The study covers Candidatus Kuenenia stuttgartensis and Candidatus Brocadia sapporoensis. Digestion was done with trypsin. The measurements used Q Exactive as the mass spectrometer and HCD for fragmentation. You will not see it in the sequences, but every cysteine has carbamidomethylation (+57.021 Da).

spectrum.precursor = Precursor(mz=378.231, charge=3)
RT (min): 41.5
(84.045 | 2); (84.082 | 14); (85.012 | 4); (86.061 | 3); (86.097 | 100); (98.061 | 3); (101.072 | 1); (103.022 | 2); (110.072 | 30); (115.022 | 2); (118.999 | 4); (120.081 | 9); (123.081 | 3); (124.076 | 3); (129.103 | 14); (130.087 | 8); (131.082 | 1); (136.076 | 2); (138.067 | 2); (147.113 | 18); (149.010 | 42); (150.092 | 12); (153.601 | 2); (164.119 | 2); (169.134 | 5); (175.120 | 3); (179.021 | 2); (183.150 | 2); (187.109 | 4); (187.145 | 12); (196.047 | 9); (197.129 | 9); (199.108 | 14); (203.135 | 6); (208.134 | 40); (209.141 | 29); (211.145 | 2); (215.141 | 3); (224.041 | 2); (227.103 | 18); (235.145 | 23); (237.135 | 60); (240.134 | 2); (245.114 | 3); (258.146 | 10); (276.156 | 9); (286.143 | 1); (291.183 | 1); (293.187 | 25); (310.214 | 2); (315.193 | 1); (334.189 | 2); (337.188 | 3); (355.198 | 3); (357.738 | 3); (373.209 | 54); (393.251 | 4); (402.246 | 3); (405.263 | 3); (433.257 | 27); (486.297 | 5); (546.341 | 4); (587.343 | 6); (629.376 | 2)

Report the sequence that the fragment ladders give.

The 3+ precursor at m/z 378.231 corresponds to a neutral mass of 1131.671 Da.

y series, C-terminal end first, starting from the mass of water plus a proton (19.018):
y1 147.113: +128.095 = K
y2 276.156: +129.043 = E
y3 373.209: +97.053 = P
y4 486.297: +113.088 = L/I
y5 587.343: +101.046 = T
The last y ion falls 545.34 short of MH+, which corresponds to a gap, not read here

Beginning at a proton (1.007), read the b ions from the N-terminus:
b2 237.135: +236.128 = a gap, perhaps H + V
b3 334.189: +97.054 = P
b4 433.257: +99.068 = V
b5 546.341: +113.084 = L/I

What the steps support is [236.128 Da]PVLTLPEK; they leave the rest open. Mass does not tell L from I, so L stands for either.

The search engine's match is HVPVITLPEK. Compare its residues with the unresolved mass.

236.128: HV, 236.127 by calculation
Its calculated mass is 1131.665 Da, and the precursor gives 1131.671.

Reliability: 99%
Assigned peaks: immonium L/I 86.097, b2 237.135, y3 373.209, immonium H 110.072, a2 209.141, b4 433.257, int(PE) 227.103, y1 147.113, int(PE-28) 199.108, immonium K-17 84.082, y1-18 129.103, int(IT-28) 187.145, y2-18 258.146, int(VP) 197.129, y2 276.156, y1-17 130.087, y5 587.343, int(VP-28) 169.134, y4 486.297, y3^2 187.109, b5 546.341, y3-18 355.198, int(IT) 215.141, a4 405.263, immonium E-18 84.045, int(PVI) 310.214, b3 334.189, b6-18 629.376, int(LP) 211.145, int(LP-28) 183.150, b6-18^2 315.193